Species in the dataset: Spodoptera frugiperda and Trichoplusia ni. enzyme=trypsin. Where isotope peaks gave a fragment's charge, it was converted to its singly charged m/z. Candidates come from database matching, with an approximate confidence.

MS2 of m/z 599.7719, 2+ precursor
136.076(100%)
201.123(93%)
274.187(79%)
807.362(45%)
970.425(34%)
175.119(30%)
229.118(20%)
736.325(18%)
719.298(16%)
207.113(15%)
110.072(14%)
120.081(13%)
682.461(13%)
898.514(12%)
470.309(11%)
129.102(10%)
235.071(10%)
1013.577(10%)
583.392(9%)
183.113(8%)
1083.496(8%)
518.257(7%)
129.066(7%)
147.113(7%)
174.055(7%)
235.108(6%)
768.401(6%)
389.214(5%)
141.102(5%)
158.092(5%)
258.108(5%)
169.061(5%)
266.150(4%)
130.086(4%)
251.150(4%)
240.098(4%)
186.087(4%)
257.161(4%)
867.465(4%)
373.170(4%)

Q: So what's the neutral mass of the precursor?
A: The neutral mass is 1197.529 Da, from (m/z − 1.00728) × 2.

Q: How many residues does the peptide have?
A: Its length is 9 residues.

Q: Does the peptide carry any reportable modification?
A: Yes, namely dioxidation on W5.

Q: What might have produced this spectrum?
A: DLYAW(diox)EDVR - 90%

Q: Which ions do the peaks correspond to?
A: y1 175.119, y2 274.187, y3 389.214, y4 518.257, y5 736.325, y6 807.362, y7 970.425, b2 229.118, y1-NH3 158.092, y2-NH3 257.161, y5-NH3 719.298, a2 201.123, int(YA-CO) 207.113, int(YA) 235.108, imm(Y) 136.076